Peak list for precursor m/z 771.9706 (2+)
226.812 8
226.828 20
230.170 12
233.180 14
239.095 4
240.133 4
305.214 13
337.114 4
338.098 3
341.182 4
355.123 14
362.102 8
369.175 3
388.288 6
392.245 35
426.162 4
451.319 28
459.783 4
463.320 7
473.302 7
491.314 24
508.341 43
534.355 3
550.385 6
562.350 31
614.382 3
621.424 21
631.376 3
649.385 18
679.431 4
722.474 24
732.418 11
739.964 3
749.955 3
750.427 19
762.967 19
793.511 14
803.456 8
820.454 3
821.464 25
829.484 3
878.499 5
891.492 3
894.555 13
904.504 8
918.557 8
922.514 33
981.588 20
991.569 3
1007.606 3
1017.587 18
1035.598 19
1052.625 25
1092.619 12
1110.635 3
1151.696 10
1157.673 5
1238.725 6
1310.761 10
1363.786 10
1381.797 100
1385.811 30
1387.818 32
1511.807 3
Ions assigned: 451.319 y1, 508.341 y2, 621.424 y3, 722.474 y4, 793.511 y5, 894.555 y6, 981.588 y7, 1052.625 y8, 1151.696 y9, 392.245 b1, 491.314 b2, 562.350 b3, 649.385 b4, 750.427 b5, 821.464 b6, 922.514 b7, 1035.598 b8, 1092.619 b9, 473.302 b2-H2O, 631.376 b4-H2O, 732.418 b5-H2O, 803.456 b6-H2O, 904.504 b7-H2O, 1017.587 b8-H2O, 463.320 a2, 534.355 a3, 1007.606 a8, 762.967 p-H2O++, 305.214 tag ion
ID: (tmtpro)-SVASTATLGK(tmtpro)
Est. probability: 0.99
Molecular formula: C55[13C]14H121N13[15N]4O21 | Bonds covered: 9 of 9 | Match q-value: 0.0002 | Measured neutral mass: 1541.927 Da | Residues the ladder does not order: none

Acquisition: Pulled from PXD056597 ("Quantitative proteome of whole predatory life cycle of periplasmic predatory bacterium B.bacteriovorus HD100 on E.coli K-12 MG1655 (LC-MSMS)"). Taxonomy: Bdellovibrio bacteriovorus HD100. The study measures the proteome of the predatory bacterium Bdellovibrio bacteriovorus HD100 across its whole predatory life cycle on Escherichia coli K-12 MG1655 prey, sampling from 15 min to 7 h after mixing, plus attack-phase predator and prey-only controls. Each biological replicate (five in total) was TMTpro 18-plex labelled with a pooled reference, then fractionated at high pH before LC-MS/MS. Protease for the digest: trypsin. Measured on Orbitrap Fusion Lumos.